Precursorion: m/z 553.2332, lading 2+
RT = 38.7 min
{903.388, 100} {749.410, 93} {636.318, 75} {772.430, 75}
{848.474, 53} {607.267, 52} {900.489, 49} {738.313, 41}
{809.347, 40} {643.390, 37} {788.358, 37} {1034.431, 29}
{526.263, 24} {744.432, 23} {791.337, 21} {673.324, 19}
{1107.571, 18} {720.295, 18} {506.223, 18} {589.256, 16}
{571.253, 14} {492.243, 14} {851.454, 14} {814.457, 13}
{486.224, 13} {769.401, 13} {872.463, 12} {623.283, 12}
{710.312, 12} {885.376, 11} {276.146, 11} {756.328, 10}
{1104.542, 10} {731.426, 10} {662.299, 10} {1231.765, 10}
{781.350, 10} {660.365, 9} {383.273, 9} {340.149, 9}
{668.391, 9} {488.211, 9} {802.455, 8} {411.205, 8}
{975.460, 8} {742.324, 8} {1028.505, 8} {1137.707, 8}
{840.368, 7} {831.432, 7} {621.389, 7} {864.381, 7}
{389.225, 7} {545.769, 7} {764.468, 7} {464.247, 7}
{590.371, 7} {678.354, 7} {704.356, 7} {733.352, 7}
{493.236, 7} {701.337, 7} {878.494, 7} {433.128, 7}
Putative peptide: AMDDFKTMF
Confidence: high, 99%
Chemical formula: C49H72N10O15S2
Mass error: -9.2 ppm
Share of listed intensity explained: 26%
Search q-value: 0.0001
Protein match: CUE domain-containing protein 1 (CUEDC1, Q9NWM3)
Taxon: Homo sapiens
Assignments:
| m/z | ion |
|---|---|
| 433.128 | b4 |
| 492.243 | internal DFKT |
| 506.223 | internal DDFK |
| 526.263 | y4 |
| 673.324 | y5 |
| 781.350 | a7 |
| 788.358 | y6 |
| 791.337 | b7-18 |
| 809.347 | b7 |
| 885.376 | y7-18 |
| 903.388 | y7 |
| 1034.431 | y8 |

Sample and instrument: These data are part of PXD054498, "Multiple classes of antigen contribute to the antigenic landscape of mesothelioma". The sample was obtained from Homo sapiens. Experimental condition: material: pleural effusion cells; clinical group: epithelioid malignant pleural mesothelioma; extract: HLA class I peptides (W6/32 immunoprecipitation). No digest: the peptides were measured without adding a protease. Data acquired on Bruker Daltonics timsTOF series.